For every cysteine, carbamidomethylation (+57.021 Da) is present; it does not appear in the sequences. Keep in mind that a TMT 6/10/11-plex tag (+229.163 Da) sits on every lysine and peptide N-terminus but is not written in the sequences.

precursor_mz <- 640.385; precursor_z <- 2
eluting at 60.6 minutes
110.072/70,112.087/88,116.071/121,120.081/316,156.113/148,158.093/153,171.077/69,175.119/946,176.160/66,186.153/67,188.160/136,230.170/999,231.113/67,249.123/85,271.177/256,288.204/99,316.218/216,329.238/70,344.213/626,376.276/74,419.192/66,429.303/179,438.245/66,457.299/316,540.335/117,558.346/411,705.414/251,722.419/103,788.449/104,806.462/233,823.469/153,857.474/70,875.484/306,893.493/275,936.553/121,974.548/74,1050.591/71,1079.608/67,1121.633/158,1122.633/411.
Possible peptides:
- NITFTSVIR [confident]
Molecular formula: C55[13C]4H99N14[15N]O16; Backbone bonds with an ion: 8 of 8; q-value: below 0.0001; Protein's organism: Mus musculus; Residues the ladder does not order: none
Annotation: 175.119 = y1 | 288.204 = y2 | 722.419 = y6 | 823.469 = y7 | 936.553 = y8 | 344.213 = b1 | 457.299 = b2 | 558.346 = b3 | 705.414 = b4 | 806.462 = b5 | 893.493 = b6 | 158.093 = y1-NH3 | 271.177 = y2-NH3 | 540.335 = b3-H2O | 788.449 = b5-H2O | 875.484 = b6-H2O | 974.548 = b7-H2O | 316.218 = a1 | 429.303 = a2 | 231.113 = int(TF-H2O) | 249.123 = int(TF) | 112.087 = R-NH3 immonium | 120.081 = F immonium | 230.170 = tag ion

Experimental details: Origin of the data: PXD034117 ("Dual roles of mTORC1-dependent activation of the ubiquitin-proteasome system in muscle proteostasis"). The sample was prepared from Mus musculus. Protease used: trypsin. Recorded on Q Exactive HF.